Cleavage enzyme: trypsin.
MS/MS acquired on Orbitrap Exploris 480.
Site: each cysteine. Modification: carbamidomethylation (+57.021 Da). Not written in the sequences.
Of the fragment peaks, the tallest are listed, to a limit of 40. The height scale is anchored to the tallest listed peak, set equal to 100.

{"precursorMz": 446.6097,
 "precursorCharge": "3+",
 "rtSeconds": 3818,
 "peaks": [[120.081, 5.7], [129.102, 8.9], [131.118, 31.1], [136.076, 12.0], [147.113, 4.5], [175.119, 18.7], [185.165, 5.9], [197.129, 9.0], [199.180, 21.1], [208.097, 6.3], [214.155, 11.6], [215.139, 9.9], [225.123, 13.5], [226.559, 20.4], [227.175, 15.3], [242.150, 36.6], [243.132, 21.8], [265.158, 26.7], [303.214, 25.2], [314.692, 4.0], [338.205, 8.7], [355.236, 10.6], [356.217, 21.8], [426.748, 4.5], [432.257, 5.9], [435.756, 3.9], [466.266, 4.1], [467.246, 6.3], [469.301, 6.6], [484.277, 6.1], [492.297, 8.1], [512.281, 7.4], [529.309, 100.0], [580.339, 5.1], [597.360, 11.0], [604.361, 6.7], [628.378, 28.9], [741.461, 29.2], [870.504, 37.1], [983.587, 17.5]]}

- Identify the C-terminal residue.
  Arginine, symbol R.

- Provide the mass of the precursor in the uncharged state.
  1336.807 Da, the result of (m/z minus 1.00728) times 3.

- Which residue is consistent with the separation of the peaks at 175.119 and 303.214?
  The interval measures 128.095 and matches lysine (K), residue mass 128.095.

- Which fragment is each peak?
  175.12 = y1 | 197.13 = int VP | 199.18 = int IL-28 | 214.16 = a2 | 215.14 = int LE-28 | 225.12 = b2-17 | 227.18 = int IL | 242.15 = b2 | 243.13 = int LE | 265.16 = y4(2+) | 303.21 = y2 | 314.69 = y5(2+) | 338.21 = b3-17 | 355.24 = b3 | 356.22 = int ILE | 426.75 = y7-18(2+) | 432.26 = y3 | 435.76 = y7(2+) | 469.30 = int ILEI | 484.28 = int QILE | 492.30 = y8(2+) | 512.28 = y4-17 | 529.31 = y4 | 580.34 = b5-17 | 597.36 = b5 | 604.36 = y10-17(2+) | 628.38 = y5 | 741.46 = y6 | 870.50 = y7 | 983.59 = y8

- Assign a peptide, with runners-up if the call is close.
  * LQILEIVPEKR (99%)